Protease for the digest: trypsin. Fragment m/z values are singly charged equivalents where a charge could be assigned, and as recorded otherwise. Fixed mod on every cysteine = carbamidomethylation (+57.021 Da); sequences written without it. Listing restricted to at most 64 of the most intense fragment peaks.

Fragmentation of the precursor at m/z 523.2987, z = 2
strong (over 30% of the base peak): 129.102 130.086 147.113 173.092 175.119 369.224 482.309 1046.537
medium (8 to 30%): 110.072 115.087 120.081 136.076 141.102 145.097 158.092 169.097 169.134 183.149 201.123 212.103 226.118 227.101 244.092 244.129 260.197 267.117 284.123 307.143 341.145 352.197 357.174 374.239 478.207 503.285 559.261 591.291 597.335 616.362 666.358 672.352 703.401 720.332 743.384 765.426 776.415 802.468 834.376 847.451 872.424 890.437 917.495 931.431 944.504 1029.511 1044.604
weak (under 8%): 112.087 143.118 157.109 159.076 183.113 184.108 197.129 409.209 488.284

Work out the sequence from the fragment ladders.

The precursor's neutral mass is 1044.583 Da, given m/z 523.2987 and charge 2+.

y ladder from the C-terminus, baseline water + proton = 19.018:
y1 147.113: +128.095 = K
y2 260.197: +113.084 = L/I
y3 374.239: +114.042 = N
y4 503.285: +129.046 = E
y5 616.362: +113.077 = L/I
y6 703.401: +87.039 = S
y7 802.468: +99.067 = V
y8 917.495: +115.027 = D
What remains between the final y ion and the whole peptide (MH+)? 128.10 = K

The b ions, taken from the N-terminus, build up from a proton (1.007):
b2 244.129: +243.122 = tentatively D + K, or R + S, order unknown
b(n) 672.352: +428.223 = an unassigned stretch
Between the last b ion and the whole peptide (MH+ - H2O): 355.23 = an unassigned stretch

For the matched peptide, KDVSLENLK, the calculated mass is 1044.582 Da. The ladders do not distinguish L from I.

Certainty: 0.99
Interpreted peaks:
  129.102 y1-H2O
  147.113 y1
  130.086 y1-NH3
  917.495 y8
  703.401 y6
  226.118 b2-H2O
  374.239 y3
  244.129 b2
  227.101 b2-NH3
  503.285 y4
  802.468 y7
  672.352 b6
  260.197 y2
  616.362 y5